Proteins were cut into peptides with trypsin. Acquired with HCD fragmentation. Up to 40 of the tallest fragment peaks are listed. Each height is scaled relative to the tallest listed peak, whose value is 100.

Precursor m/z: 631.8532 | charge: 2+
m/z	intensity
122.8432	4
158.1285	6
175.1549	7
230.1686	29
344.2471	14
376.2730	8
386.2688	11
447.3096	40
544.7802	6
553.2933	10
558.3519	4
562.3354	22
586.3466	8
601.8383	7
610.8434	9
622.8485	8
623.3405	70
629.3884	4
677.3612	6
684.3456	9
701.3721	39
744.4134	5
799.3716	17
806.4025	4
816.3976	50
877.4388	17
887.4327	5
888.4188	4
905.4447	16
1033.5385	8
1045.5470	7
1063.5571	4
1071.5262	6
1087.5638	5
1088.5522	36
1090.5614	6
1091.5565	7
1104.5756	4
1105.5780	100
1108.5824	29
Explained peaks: 376.2730 -> y1 +K[TMT6plex], 447.3096 -> y2 +A, 562.3354 -> y3 +D, 677.3612 -> y4 +D, 806.4025 -> y5 +E, 877.4388 -> y6 +A, 386.2688 -> b1 +[TMT6plex]-R, 586.3466 -> b3 +AE, 701.3721 -> b4 +D, 816.3976 -> b5 +D, 887.4327 -> b6 +A, 684.3456 -> b4-NH3, 799.3716 -> b5-NH3, 558.3519 -> a3, 622.8485 -> p-H2O 2+, 623.3405 -> p-NH3 2+, 230.1686 -> cleaved tag
Top candidate: [TMT6plex]-RAEDDAK[TMT6plex] - 99%
Formula: C47[13C]8H93N13[15N]2O18
Calculated mass: 1261.7032 Da
Precursor mass error: -9.0 ppm
Share of listed intensity explained: 53%
Bonds covered: 6 of 6
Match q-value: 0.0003
Observed mass: 1261.692 Da
Order taken from the database: none